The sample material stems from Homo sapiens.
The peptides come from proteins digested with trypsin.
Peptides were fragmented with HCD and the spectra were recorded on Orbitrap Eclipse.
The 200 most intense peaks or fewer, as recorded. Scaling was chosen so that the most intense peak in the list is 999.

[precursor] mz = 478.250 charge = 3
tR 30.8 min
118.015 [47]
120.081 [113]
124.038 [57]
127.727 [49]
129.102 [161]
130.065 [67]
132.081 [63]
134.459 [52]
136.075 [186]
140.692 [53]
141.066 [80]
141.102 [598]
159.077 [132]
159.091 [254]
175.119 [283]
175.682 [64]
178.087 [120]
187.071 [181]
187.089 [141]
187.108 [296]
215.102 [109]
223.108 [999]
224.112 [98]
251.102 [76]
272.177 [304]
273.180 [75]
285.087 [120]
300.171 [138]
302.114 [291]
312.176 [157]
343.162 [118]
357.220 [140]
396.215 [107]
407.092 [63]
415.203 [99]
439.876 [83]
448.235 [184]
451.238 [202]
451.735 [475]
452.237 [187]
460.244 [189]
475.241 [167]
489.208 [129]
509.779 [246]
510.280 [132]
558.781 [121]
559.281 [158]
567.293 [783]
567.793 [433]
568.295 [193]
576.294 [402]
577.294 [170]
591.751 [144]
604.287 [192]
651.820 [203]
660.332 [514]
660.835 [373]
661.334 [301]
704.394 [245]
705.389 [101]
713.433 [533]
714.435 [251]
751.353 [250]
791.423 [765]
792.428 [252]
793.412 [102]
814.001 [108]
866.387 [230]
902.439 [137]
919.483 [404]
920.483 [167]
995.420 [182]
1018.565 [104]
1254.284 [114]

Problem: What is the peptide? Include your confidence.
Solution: LWDVQSKQC(cam)IR - 99%

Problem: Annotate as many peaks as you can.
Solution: W immonium at 159.091, y1 at 175.119, int(DV-CO) at 187.108, int(DV) at 215.102, a2 at 272.177, a2 isotope at 273.180, b2 at 300.171, int(WD) at 302.114, int(DVQ) at 343.162, y6++ at 396.215, b3 at 415.203, y3 at 448.235, y7-H2O++ at 451.238, y7-NH3++ at 451.735, y7-NH3++ isotope at 452.237, y7++ at 460.244, y8++ at 509.779, y8++ isotope at 510.280, y9-NH3++ at 558.781, y9-NH3++ isotope at 559.281, y9++ at 567.293, y9++ isotope at 567.793, y9++ 2nd isotope at 568.295, y4 at 576.294, y4 isotope at 577.294, y10-NH3++ at 651.820, y10++ at 660.332, y10++ isotope at 660.835, y10++ 2nd isotope at 661.334, y5 at 704.394, y6 at 791.423, y6 isotope at 792.428, y7 at 919.483, y7 isotope at 920.483
Apparently also in the isolation window: SYGEEDFEYHR, 3+, precursor 477.87. Ions: b2 at 251.102, y3 at 475.241, y4 at 604.287, y5 at 751.353, y6 at 866.387, y7 at 995.420